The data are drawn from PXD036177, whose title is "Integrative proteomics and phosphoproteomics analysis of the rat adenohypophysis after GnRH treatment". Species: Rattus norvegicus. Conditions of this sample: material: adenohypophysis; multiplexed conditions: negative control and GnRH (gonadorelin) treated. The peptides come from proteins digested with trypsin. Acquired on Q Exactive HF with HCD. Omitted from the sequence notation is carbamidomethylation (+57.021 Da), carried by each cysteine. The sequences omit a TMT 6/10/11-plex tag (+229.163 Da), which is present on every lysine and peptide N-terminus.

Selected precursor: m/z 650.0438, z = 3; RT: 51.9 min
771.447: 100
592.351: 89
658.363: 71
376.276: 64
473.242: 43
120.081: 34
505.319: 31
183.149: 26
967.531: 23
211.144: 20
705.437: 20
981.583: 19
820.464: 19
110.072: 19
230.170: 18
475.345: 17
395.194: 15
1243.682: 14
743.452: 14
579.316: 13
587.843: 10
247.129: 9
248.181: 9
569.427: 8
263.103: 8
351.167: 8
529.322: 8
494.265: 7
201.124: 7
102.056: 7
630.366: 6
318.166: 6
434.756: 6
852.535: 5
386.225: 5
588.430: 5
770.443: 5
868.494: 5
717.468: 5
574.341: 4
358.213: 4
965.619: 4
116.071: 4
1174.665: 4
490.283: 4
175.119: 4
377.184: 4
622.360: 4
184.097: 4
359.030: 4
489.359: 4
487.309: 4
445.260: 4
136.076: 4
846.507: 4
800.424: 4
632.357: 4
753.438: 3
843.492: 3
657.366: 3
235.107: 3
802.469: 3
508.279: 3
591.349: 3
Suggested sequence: GLEEIPIFDISEK
Match probability: 99%
Alternatives: n/a
Mods: only the fixed ones
Formula: C84[13C]8H148N16[15N]2O27
Calculated monoisotopic mass: 1947.0970 Da
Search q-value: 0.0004
Measured neutral mass: 1947.110 Da
Stretches of unproven order: G1-E3
What each peak is:
| m/z | ion |
|---|---|
| 102.056 | E immonium |
| 120.081 | F immonium |
| 183.149 | int(IP-CO) |
| 201.124 | int(IS) |
| 211.144 | int(IP) |
| 230.170 | cleaved tag |
| 235.107 | int(FD-CO) |
| 263.103 | int(FD) |
| 358.213 | int(PIF) |
| 376.276 | y1 |
| 473.242 | int(PIFD) |
| 487.309 | y2-H2O |
| 505.319 | y2 |
| 529.322 | b3 |
| 574.341 | y3-H2O |
| 592.351 | y3 |
| 630.366 | a4 |
| 658.363 | b4 |
| 705.437 | y4 |
| 743.452 | a5 |
| 753.438 | b5-H2O |
| 771.447 | b5 |
| 820.464 | y5 |
| 868.494 | b6 |
| 967.531 | y6 |
| 981.583 | b7 |
| 1243.682 | b9 |